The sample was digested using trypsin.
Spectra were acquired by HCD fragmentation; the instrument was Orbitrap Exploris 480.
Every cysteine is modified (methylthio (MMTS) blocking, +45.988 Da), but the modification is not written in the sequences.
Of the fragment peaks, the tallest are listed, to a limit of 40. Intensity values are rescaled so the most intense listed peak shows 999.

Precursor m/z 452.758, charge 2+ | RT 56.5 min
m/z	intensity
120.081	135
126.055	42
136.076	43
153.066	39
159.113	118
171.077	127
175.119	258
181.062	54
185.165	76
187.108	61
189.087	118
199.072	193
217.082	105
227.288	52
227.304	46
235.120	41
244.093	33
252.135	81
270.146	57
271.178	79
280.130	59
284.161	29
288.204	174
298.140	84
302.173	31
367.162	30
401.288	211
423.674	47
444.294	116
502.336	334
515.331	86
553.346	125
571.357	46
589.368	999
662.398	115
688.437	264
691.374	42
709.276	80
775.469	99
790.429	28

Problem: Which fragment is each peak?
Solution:
y1	175.119
y2	288.204
y3	401.288
y4	502.336
y5	589.368
y6	688.437
y7	775.469
b2	217.082
y2-NH3	271.178
y5-H2O	571.357
b2-H2O	199.072
b3-H2O	298.140
a2	189.087
internal-SV-CO	159.113
internal-SV	187.108
internal-STL-H2O	284.161
internal-STL	302.173

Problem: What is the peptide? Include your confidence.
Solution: ESVSTLLR, probability 99%

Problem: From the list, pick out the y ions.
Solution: y1, y2, y3, y4, y5, y6 and y7.